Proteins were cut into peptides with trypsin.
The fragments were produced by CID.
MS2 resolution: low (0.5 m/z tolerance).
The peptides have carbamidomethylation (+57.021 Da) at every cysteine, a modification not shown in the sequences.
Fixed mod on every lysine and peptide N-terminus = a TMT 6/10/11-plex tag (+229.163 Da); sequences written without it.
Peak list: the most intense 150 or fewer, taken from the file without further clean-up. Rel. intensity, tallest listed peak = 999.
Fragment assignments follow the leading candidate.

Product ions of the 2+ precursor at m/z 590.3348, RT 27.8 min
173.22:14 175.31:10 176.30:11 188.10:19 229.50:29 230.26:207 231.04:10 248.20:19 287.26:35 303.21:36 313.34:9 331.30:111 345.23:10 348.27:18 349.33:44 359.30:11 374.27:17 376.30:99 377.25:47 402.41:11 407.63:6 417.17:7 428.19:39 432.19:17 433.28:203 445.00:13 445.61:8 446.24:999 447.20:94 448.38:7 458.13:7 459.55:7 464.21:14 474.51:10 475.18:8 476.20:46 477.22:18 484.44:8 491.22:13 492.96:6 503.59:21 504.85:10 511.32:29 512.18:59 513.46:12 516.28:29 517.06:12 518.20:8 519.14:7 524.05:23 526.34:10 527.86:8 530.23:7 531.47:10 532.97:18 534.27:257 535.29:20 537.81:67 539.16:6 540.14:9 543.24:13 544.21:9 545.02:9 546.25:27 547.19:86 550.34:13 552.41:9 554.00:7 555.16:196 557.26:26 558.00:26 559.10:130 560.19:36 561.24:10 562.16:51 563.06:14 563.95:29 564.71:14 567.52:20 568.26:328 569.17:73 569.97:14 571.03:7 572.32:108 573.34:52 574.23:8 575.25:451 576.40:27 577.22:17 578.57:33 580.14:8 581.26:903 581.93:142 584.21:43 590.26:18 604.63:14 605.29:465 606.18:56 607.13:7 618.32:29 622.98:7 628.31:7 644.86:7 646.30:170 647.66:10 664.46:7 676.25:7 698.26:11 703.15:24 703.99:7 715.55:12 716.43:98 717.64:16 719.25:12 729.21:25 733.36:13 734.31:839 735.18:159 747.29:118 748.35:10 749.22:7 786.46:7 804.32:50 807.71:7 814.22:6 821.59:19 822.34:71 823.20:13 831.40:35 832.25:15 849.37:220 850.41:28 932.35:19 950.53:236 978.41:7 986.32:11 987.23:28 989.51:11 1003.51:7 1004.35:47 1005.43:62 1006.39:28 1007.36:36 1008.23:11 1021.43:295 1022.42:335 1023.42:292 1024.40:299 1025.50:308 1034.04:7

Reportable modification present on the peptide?
No, none.

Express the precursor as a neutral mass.
It comes to 1178.655 Da, via (m/z − 1.00728) × 2.

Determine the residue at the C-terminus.
The residue is lysine (K).

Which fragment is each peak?
y1 +K	376.30
y2 +G	433.28
y3 +T	534.27
y4 +A	605.29
y5 +E	734.31
y6 +D	849.37
b1 +T	331.30
b2 +D	446.24
b3 +E	575.25
b4 +A	646.30
b5 +T	747.29
b6 +G	804.32
y3-H2O	516.28
y5-H2O	716.43
y6-H2O	831.40
b2-H2O	428.19
b3-H2O	557.26
a3	547.19
a4	618.32
precursor-H2O++	581.26
b2 isotope	447.20
y3 isotope	535.29
b3 isotope	576.40
y4 isotope	606.18
y5 isotope	735.18
b5 isotope	748.35
y6-H2O isotope	832.25
y6 isotope	850.41

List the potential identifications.
TDEATGK
Confidence in the match: 0.99

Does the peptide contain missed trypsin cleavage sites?
Missed cleavages: none.

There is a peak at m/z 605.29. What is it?
The signal at m/z 605.29 corresponds to y4, namely the last 4 residues (ATGK), charge 1+.